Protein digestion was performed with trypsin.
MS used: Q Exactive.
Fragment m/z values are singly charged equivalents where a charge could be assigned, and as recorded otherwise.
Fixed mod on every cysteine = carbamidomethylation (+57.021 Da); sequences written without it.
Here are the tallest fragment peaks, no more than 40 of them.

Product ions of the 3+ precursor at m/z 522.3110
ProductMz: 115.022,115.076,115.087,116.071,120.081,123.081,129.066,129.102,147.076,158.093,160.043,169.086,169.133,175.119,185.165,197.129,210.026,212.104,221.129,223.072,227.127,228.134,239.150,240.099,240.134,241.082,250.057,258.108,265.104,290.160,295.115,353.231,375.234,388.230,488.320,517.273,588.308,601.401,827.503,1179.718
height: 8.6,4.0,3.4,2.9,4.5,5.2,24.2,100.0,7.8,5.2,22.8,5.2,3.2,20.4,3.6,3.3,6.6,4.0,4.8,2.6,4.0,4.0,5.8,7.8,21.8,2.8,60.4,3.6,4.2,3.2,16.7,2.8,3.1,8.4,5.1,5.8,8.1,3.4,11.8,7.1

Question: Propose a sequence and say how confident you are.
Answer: {"EQKPVRPELISLR": "99%"}

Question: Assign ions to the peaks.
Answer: 158.093 y_1-NH3 | 175.119 y_1 | 240.099 b_2-H2O | 241.082 b_2-NH3 | 258.108 b_2 | 375.234 y_3 | 488.320 y_4 | 601.401 y_5 | 827.503 y_7 | 1179.718 y_10

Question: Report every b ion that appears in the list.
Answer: b2.

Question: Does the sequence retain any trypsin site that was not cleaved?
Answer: The peptide contains none.

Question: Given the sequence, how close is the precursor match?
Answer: The calculated m/z is 522.3105, so the error is +1.0 ppm.

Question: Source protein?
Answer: Translation initiation factor IF-2 (infB, Q31LL9), residues 432 to 444; the same sequence is also encoded elsewhere (other genes: 1).